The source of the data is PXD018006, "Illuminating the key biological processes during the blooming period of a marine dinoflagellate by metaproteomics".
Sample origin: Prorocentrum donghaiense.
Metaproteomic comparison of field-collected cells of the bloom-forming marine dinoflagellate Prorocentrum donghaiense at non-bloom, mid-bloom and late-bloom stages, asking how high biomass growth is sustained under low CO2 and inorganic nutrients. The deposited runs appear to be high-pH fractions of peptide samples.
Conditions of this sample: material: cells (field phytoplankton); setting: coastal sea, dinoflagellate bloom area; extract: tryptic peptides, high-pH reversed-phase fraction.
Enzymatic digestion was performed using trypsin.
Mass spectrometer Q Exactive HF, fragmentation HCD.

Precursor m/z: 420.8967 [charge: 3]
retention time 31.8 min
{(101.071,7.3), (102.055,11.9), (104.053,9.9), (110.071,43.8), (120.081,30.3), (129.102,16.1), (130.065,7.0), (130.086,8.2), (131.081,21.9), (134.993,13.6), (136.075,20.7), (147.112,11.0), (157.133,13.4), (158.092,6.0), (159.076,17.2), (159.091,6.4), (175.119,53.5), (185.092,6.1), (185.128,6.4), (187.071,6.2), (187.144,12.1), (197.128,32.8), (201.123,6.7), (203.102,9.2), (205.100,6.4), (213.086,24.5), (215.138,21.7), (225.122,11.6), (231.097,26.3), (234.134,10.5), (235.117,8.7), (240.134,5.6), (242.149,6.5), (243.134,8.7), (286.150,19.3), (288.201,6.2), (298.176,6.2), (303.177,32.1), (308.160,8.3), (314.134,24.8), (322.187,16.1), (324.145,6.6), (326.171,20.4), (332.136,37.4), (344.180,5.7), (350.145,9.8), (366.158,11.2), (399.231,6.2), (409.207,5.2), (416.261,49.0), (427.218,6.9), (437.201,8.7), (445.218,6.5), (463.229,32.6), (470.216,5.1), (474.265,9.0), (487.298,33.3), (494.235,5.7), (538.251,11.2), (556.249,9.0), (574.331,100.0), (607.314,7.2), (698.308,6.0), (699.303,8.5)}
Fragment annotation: 175.119 (y(1)), 303.177 (y(2)), 416.261 (y(3)), 487.298 (y(4)), 574.331 (y(5)), 243.134 (b(2)), 344.180 (b(3)), 158.092 (y(1)-NH3), 286.150 (y(2)-NH3), 399.231 (y(3)-NH3), 225.122 (b(2)-H2O), 326.171 (b(3)-H2O), 102.055 (a(1)), 215.138 (a(2)), 101.071 (immonium Q)
Matches: {"ELTETISALQR": "70%", "ELTETLSAIQR": "30%"}
Measured neutral mass: 1259.668 Da